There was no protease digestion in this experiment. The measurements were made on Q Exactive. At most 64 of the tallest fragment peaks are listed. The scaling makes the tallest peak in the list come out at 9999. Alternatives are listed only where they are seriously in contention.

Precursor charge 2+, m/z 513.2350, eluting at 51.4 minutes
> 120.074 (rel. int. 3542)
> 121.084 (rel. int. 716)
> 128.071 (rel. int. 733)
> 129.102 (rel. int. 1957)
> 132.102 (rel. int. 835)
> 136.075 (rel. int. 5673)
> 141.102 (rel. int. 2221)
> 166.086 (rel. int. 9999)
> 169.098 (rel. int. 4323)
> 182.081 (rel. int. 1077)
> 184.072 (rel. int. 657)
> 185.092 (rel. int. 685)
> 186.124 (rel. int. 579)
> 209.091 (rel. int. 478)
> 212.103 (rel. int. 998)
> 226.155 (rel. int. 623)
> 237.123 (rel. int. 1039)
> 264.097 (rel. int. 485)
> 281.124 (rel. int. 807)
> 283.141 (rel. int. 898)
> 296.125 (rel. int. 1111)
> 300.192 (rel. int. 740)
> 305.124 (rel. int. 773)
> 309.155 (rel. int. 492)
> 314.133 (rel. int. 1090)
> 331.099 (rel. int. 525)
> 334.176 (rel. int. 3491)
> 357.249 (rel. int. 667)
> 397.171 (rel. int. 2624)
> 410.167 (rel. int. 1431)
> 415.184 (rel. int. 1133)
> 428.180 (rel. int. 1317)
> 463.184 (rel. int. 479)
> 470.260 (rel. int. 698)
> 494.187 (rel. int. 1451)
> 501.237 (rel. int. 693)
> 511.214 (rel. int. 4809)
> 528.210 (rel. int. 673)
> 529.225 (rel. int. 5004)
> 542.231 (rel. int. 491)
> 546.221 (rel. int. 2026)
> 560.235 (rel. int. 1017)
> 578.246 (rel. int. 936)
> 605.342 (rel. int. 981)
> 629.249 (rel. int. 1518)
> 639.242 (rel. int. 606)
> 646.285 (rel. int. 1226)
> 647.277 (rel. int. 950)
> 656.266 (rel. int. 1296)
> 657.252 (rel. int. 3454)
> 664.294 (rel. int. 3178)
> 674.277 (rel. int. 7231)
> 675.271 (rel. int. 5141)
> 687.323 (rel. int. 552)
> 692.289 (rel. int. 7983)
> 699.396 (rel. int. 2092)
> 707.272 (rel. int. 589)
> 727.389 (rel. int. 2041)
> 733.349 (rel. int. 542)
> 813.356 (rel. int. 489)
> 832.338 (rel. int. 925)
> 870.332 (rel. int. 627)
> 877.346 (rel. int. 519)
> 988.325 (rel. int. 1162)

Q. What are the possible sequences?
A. NPSETYPAF
How sure: 0.98

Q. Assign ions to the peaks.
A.
- imm Y, 136.075
- internal-PA-CO, 141.102
- y1, 166.086
- internal-PA, 169.098
- internal-PS, 185.092
- b2, 212.103
- y2, 237.123
- b3-H2O, 281.124
- internal-PSE-H2O, 296.125
- internal-PSE, 314.133
- y3, 334.176
- b4-H2O, 410.167
- internal-PSET, 415.184
- b4, 428.180
- b5-H2O, 511.214
- b5, 529.225
- internal-PSETY, 578.246
- a6, 664.294
- b6-H2O, 674.277
- b6, 692.289

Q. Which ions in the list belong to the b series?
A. b2, b4, b5 and b6.

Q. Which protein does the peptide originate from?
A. Methionine--tRNA ligase, mitochondrial (MARS2, Q96GW9), residues 416 to 424.